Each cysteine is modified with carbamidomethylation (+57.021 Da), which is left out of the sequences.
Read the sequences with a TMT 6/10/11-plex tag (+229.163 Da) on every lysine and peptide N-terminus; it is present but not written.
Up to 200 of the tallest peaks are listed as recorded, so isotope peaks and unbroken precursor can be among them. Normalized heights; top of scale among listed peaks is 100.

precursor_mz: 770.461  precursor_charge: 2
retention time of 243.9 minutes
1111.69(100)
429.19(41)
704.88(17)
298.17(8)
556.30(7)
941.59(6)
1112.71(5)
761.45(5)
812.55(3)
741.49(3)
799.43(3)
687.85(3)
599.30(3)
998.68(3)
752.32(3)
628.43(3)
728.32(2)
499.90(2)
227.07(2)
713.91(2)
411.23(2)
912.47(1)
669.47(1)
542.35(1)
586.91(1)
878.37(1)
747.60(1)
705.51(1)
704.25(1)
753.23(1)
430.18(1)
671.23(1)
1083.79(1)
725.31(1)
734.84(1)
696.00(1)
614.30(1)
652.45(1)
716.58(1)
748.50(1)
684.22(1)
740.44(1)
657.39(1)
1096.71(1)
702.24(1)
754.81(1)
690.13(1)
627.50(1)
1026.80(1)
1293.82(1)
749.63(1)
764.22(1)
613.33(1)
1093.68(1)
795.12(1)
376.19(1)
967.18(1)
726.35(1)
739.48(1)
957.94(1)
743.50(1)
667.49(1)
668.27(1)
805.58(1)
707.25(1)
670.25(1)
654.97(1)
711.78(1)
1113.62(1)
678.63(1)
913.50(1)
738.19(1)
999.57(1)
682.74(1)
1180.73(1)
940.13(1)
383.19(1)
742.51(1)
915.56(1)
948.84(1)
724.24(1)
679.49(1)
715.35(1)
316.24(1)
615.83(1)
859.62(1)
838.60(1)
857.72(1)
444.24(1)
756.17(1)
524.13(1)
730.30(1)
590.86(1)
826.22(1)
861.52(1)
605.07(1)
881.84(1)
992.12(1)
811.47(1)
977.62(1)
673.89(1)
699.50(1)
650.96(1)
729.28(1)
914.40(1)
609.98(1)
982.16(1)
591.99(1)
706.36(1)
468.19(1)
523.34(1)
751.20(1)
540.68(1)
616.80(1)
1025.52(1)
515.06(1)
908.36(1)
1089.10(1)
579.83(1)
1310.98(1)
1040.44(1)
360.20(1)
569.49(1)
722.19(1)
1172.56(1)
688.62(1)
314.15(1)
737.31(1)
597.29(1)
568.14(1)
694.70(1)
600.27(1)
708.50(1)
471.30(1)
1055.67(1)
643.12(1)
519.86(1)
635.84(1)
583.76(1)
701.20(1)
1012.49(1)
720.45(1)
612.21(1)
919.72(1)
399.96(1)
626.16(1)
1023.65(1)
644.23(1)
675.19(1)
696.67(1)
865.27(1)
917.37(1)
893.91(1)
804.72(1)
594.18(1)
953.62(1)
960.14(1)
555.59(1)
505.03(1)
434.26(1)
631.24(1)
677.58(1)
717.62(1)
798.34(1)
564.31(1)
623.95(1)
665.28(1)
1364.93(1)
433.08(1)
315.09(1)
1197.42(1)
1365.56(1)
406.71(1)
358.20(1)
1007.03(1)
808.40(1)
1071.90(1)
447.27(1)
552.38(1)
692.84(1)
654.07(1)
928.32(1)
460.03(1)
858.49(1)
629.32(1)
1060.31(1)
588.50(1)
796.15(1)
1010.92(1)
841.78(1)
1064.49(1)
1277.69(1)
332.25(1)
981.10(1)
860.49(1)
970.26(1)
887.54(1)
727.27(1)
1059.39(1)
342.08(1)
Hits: {"TIAIIAEGIPEAL": "95%"}
Formula: C68[13C]4H123N14[15N]O21
Calculated mass: 1538.9123 Da
Backbone bonds with an ion: 7 of 12
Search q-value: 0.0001
Neutral mass: 1538.907 Da
Residues whose order the peaks leave open: T1-I4, P10-A12
Explained peaks: y4 (429.19), y4 13C (430.18), y6 (599.30), y6 13C (600.27), b4 (628.43), b4 13C (629.32), b12^2 (704.88), y7 (728.32), y7 13C (729.28), b5 (741.49), b5 13C (742.51), prec-H2O^2 (761.45), y8 (799.43), b6 (812.55), b7 (941.59), b8 (998.68), b8 13C (999.57), b9 (1111.69), b9 13C (1112.71)

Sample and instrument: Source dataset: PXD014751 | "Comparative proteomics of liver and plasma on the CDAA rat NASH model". The biological material was derived from Rattus norvegicus. Peptides were generated by digestion with trypsin. Mass spectrometer Orbitrap Fusion Lumos, fragmentation CID. Fragment m/z values are accurate only to about 0.5.